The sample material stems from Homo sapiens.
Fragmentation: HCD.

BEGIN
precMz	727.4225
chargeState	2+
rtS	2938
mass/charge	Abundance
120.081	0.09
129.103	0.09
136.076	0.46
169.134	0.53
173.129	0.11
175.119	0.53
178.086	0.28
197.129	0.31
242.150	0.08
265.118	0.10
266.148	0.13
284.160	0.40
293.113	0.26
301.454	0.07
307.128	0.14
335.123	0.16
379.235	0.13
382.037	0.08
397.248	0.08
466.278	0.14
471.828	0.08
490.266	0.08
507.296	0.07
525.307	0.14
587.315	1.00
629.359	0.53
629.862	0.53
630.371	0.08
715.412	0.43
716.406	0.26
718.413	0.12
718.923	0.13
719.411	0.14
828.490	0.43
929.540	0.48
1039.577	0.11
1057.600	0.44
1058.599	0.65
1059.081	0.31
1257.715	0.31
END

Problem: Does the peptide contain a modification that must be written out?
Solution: No reportable modification.

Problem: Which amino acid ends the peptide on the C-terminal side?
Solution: It is arginine (R).

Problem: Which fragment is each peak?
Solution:
175.12	y1 +R
490.27	y4 +VTD
587.32	y5 +P
715.41	y6 +K
828.49	y7 +L
929.54	y8 +T
1057.60	y9 +Q
1257.72	y11 +SL
629.36	y11++
197.13	b2 +PV
284.16	b3 +S
397.25	b4 +L
525.31	b5 +Q
1039.58	y9-H2O
266.15	b3-H2O
379.24	b4-H2O
507.30	b5-H2O
169.13	a2
718.41	parent-H2O++
242.15	int(LQ)
629.86	y11++ isotope

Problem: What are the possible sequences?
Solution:
  PVSLQTLKPVTDR	almost certain

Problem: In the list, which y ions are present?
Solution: y1, y4, y5, y6, y7, y8, y9 and y11.

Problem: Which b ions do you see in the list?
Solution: b2, b3, b4 and b5.

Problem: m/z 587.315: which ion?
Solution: You are looking at y5 at m/z 587.315, which corresponds to the last 5 residues (PVTDR), charge 1+.